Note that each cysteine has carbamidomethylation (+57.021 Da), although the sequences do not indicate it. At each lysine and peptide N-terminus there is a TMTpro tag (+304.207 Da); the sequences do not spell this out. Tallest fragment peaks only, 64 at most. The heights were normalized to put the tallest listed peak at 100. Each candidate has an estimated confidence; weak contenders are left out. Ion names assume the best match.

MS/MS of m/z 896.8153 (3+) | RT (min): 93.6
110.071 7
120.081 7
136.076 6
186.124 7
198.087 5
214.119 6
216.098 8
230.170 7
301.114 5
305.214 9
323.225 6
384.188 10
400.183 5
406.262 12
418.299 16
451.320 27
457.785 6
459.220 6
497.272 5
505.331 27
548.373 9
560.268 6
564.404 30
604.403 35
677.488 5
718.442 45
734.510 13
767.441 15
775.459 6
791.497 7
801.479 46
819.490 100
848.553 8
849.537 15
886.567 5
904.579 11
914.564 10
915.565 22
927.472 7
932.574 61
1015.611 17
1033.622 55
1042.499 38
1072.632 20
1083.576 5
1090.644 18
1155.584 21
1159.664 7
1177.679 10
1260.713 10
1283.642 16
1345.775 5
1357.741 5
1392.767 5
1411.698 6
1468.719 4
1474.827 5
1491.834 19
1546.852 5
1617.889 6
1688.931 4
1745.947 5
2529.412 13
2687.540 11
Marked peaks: 451.320 y_1 | 564.404 y_2 | 677.488 y_3 | 734.510 y_4 | 849.537 y_5 | 418.299 b_1 | 767.441 b_3 | 927.472 b_4 | 1042.499 b_5 | 1155.584 b_6 | 1283.642 b_7 | 1411.698 b_8 | 1468.719 b_9 | 1260.713 y_10-NH3 | 400.183 NGIN[Deamidated] internal | 136.076 imm(Y) | 305.214 tag ion
Sequences that fit:
1. LWYCDLQQGSNGIN[Deamidated]GILK | 0.80
2. LWYCDLQQGSN[Deamidated]GINGILK | 0.20
Too few site-determining ions to place the modification firmly.
Taxon: Rattus norvegicus | Precursor neutral mass: 2687.424 Da

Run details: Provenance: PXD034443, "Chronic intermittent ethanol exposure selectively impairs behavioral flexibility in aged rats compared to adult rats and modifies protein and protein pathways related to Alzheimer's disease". Species of origin: Rattus norvegicus. Sample conditions: material: hippocampus; time: aged (70 weeks old at start); tmt mix: ethanol gavage and water gavage rats; fraction: 11. The proteins had been digested by trypsin. Spectra from Q Exactive HF.